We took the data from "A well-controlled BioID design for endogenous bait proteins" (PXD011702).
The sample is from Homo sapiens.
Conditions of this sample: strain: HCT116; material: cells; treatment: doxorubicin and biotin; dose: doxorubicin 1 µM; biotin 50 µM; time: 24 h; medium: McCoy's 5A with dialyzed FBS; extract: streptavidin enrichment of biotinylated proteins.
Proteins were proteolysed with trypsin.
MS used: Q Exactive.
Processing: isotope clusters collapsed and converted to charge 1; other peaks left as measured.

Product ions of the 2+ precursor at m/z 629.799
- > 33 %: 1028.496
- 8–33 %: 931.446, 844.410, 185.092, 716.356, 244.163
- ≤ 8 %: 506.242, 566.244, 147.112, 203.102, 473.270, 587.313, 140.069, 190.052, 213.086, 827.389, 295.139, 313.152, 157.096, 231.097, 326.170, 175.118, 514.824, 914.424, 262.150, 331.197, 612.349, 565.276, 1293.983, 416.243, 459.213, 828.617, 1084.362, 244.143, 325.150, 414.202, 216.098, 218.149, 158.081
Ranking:
- ETPSQENGPTAK - 0.99
PTMs: none; Theoretical neutral mass: 1257.5837 Da; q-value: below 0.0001; Protein: Protein phosphatase 1G (PPM1G, O15355)
Assigned peaks:
- y1, 147.11
- internal PS-CO, 157.10
- internal PS, 185.09
- a2, 203.10
- b2-H2O, 213.09
- internal SQ, 216.10
- y2, 218.15
- b2, 231.10
- internal PSQ-H2O, 295.14
- internal PSQ, 313.15
- y5, 473.27
- y10-NH3^2+, 506.24
- y11^2+, 565.28
- y6, 587.31
- y7, 716.36
- y8-NH3, 827.39
- y8, 844.41
- y9-NH3, 914.42
- y9, 931.45
- y10, 1028.50